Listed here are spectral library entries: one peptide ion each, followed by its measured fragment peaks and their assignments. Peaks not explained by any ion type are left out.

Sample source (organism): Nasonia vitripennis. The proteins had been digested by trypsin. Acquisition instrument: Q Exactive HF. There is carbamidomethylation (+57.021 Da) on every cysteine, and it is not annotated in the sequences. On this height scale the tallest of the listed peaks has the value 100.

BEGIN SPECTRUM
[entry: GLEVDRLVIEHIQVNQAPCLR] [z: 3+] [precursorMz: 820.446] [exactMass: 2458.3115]
m/z  intensité  attribution
171.113  6  b2
175.119  15  y1
201.123  5  internal EV-CO
223.155  4  internal HI-CO
228.134  4  internal QV
229.117  4  internal EV
242.148  7  internal IQ
251.149  4  internal HI
267.108  6  internal EH
300.155  4  b3
379.209  2  internal HIQ
380.193  5  internal IEH
528.260  6  y4-NH3
545.285  37  y4
562.819  2  b10 2+
616.322  24  y5
631.347  86  b11 2+
668.352  15  y11 2+
670.347  5  b6
687.889  35  b12 2+
727.358  2  y6-NH3
744.383  18  y6
751.919  53  b13 2+
783.429  2  b7
789.409  2  y13 2+
801.453  21  b14 2+
814.443  5  precursor-H2O 3+
814.767  27  precursor-NH3 3+
841.405  4  y7-NH3
858.423  66  y7
913.991  2  b16-NH3 2+
922.500  11  b16 2+
940.457  2  y8-NH3
957.492  61  y8
958.021  14  b17 2+
995.587  21  b9
997.542  2  b18-H2O 2+
1068.518  15  y9-NH3
1085.550  100  y9
1124.629  76  b10
1198.633  29  y10
1233.689  2  a11
1261.688  24  b11
1335.687  6  y11
1346.768  4  a12
1374.783  9  b12
END SPECTRUM
Estimated probability: 99%

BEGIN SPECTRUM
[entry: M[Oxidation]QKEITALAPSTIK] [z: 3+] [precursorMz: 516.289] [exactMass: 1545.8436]
m/z  intensité  attribution
129.102  11  y1-H2O
130.086  3  y1-NH3
145.097  7  internal TA-CO
147.113  9  y1
157.134  13  internal AL-CO
173.092  9  internal TA
185.129  13  internal AL
187.143  3  internal IT-CO
197.128  3  internal IT-H2O
212.103  3  b2-CH4SO
215.137  5  internal IT
243.132  3  internal EI
258.096  3  b2-H2O
260.197  3  y2
273.167  20  y5 2+
276.099  8  b2
361.243  10  y3
365.182  3  b6-H2O 2+
371.229  8  internal KEI
374.186  3  b6 2+
399.224  8  internal PSTI
400.700  11  b7-H2O 2+
404.193  4  b3
409.707  10  b7 2+
442.265  3  y9-H2O 2+
448.275  9  y4
527.315  8  y5-H2O
533.238  14  b4
545.328  100  y5
598.349  3  y6-H2O
616.365  60  y6
646.321  13  b5
729.455  30  y7
747.371  4  b6
790.407  3  a7
818.402  23  b7
901.542  3  y9
END SPECTRUM
Estimated probability: 99%

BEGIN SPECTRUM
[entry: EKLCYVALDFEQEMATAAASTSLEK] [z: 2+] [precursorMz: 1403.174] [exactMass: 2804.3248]
m/z  intensité  attribution
240.134  21  b2-H2O
258.144  23  b2
274.121  17  internal LC
276.155  12  y2
296.107  6  internal CY-CO
324.100  11  internal CY
353.218  13  b3-H2O
371.230  24  b3
389.239  16  y3
423.170  19  internal CYV
437.184  23  internal LCY
476.271  32  y4
494.207  10  internal CYVA
513.250  11  b4-H2O
531.260  18  b4
536.253  20  internal LCYV
577.319  30  y5
664.350  77  y6
676.312  16  b5-H2O
694.322  20  b5
735.387  68  y7
765.393  18  a6
775.380  34  b6-H2O
793.391  45  b6
806.426  65  y8
836.438  7  a7
846.416  21  b7-H2O
864.427  36  b7
877.463  51  y9
959.503  19  b8-H2O
977.512  42  b8
978.511  83  y10
1049.547  52  y11
1074.528  12  b9-H2O
1092.537  48  b9
1180.586  39  y12
1221.593  7  b10-H2O
1239.601  17  b10
1309.631  32  y13
1368.645  18  b11
1394.165  19  precursor-H2O 2+
1394.661  70  precursor-NH3 2+
1420.660  17  y14-NH3
1437.682  33  y14
1496.709  10  b12
1549.712  6  y15-NH3
1566.739  35  y15
1625.759  14  b13
1696.770  6  y16-NH3
1713.799  59  y16
1756.788  10  b14
1811.817  13  y17-NH3
1827.838  10  b15
1828.841  90  y17
1923.888  6  y18-H2O
1941.926  47  y18
1942.915  64  y18 M+1
1999.906  6  b17
2012.938  74  y19
2013.944  100  y19 M+1
2070.944  7  b18
2071.960  11  b18 M+1
2112.015  25  y20
2141.989  6  b19
2142.998  11  b19 M+1
2275.079  12  y21
2276.067  21  y21 M+1
END SPECTRUM
Estimated probability: 99%

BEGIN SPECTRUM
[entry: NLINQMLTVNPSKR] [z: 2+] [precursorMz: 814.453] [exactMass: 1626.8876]
m/z  intensité  attribution
175.119  41  y1
183.112  11  internal TV-H2O
199.180  9  internal LI-CO
200.139  85  a2
201.121  7  internal TV
227.174  7  internal LI
228.134  100  b2
243.108  18  internal NQ
313.221  5  a3
323.205  5  b3-H2O
341.217  60  b3
356.190  13  internal INQ
374.148  8  internal NQM
455.262  11  b4
487.231  6  internal INQM
487.298  44  y4
566.292  10  b5-NH3
583.323  13  b5
601.343  42  y5
644.342  30  y11 2+
697.334  10  b6-NH3
700.409  26  y6
700.888  27  y12 2+
714.359  12  b6
757.431  7  y13 2+
801.457  69  y7
805.937  18  precursor-NH3 2+
810.408  5  b7-NH3
914.538  78  y8
1045.581  60  y9
1156.613  8  y10-NH3
1173.638  33  y10
1270.653  14  y11-NH3
1287.681  92  y11
1400.763  20  y12
END SPECTRUM
Estimated probability: 99%